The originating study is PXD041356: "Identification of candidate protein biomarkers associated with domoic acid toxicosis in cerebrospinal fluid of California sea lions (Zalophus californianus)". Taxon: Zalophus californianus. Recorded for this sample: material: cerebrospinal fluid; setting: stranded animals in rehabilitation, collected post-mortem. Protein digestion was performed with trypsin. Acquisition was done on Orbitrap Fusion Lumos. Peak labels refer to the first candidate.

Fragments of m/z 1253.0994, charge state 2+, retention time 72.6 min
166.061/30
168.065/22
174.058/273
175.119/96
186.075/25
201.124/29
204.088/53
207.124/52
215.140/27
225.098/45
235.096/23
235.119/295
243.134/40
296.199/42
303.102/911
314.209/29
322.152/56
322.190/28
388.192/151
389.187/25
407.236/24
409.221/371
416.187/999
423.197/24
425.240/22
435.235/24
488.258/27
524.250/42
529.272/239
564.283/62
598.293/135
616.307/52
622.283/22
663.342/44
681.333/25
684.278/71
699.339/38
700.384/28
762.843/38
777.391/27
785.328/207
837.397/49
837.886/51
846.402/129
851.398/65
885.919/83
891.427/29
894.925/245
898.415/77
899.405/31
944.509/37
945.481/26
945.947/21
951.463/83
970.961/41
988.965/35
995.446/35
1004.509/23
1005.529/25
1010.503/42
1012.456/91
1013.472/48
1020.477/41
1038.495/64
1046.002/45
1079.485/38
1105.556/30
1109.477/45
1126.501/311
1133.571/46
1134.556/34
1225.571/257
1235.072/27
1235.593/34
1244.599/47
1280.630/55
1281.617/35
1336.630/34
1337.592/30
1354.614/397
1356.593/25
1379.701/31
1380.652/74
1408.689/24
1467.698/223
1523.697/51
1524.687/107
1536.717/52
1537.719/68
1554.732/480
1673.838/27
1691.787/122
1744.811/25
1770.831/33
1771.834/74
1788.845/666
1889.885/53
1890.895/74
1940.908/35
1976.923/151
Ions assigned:
174.06	b1
175.12	y1
201.12	internal LS
207.12	internal PH-28
215.14	internal IT
225.10	internal HS
235.12	internal PH
243.13	internal EL
296.20	internal LLS-18
303.10	b2
314.21	internal LLS
322.15	internal PHS
322.19	y2
388.19	a3
409.22	y3
416.19	b3
435.24	internal PHSI
524.25	y4
529.27	b4
564.28	internal PHSIE
598.29	b5-18
616.31	b5
684.28	y5
699.34	b6-18
785.33	y6
837.40	y14-18^2+
837.89	y14-17^2+
846.40	y14^2+
885.92	y15-18^2+
894.93	y15^2+
898.42	y7
951.46	b8
988.97	y17^2+
1010.50	a9
1012.46	y8
1038.50	b9
1109.48	y9-17
1126.50	y9
1133.57	b10-18
1225.57	y10
1280.63	b11
1337.59	y11-17
1354.61	y11
1379.70	b12
1467.70	y12
1536.72	y13-18
1537.72	y13-18 isotope
1554.73	y13
1691.79	y14
1770.83	y15-18
1788.85	y15
1889.89	y16
1890.90	y16 isotope
1976.92	y17
Hits:
1. [Acetyl]-MELLSTPHSIEVNNITC[Carbamidomethyl]DSFR - secure
Formula: C106H169N29O37S2
Calculated mass: 2504.1676 Da
Precursor error: +6.7 ppm
Explained intensity: 84%
Cleavages seen: 20 of 20
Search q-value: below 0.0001
Precursor neutral mass: 2504.184 Da